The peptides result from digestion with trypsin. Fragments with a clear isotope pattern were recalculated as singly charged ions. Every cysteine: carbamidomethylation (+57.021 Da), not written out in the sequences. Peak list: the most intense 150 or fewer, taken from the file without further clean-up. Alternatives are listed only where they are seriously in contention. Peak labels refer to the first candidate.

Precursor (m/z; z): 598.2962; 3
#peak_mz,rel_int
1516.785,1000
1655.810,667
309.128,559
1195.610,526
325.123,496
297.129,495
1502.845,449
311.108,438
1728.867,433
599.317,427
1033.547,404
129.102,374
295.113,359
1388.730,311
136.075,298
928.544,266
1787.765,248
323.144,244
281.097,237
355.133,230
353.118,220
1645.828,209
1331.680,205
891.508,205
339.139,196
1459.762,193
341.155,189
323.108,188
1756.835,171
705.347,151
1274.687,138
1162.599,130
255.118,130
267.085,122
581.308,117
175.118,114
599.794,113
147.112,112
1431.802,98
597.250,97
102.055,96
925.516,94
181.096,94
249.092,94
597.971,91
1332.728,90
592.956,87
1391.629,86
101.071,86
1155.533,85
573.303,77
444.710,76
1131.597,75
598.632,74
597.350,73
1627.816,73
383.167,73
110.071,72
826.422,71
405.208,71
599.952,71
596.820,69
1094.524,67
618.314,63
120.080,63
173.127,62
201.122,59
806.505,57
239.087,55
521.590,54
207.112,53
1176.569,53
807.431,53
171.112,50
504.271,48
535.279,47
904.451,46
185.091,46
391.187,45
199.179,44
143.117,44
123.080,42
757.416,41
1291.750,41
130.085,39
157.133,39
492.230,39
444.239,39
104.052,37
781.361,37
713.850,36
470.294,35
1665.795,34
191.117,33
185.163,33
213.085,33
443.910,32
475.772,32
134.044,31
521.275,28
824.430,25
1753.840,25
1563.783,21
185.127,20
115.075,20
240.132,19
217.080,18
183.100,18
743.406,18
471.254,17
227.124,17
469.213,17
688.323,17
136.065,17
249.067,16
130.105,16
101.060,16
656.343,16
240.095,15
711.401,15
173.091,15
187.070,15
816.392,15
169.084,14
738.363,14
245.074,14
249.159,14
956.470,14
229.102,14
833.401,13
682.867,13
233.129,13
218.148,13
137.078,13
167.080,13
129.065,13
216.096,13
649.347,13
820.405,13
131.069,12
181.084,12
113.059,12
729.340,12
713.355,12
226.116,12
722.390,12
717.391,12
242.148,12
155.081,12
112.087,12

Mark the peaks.
Q immonium (101.071); E immonium (102.055); M immonium (104.052); R-NH3 immonium (112.087); Y immonium (136.075); Y immonium isotope (137.078); y1 (175.118); b2-CH4SO (213.085); a2 (249.092); y9++ (581.308); y8 (1033.547); y10 (1274.687); y11 (1388.730); y12 (1459.762); y13 (1516.785); y14-H2O (1627.816); y14 (1645.828)

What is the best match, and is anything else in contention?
{"M(+15.99)EGANIQPNRVTYQR": "98%"}